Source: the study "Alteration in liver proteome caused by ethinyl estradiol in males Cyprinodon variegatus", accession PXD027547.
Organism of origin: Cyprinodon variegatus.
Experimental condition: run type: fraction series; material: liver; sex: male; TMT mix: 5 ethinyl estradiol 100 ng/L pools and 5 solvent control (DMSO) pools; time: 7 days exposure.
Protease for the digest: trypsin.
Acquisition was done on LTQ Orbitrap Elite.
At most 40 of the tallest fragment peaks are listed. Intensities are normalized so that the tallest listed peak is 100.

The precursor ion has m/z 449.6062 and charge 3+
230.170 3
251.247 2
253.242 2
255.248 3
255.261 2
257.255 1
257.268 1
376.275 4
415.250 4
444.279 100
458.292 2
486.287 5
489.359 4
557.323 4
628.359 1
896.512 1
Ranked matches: {"[TMT6plex]-GQAAATEIK[TMT6plex]": "99%"}
PTMs: a TMT 6/10/11-plex tag on the N-terminus and a TMT 6/10/11-plex tag on K9 | Chemical formula: C53[13C]8H105N13[15N]2O18 | Precursor error: -0.3 ppm | Matched intensity: 19% | Cleavages seen: 6 of 8 | Protein's organism: Cyprinodon variegatus
Assigned peaks: 230.17 (cleaved tag) | 376.28 (y(1)) | 415.25 (b(2)) | 458.29 (a(3)) | 486.29 (b(3)) | 489.36 (y(2)) | 557.32 (b(4)) | 628.36 (b(5))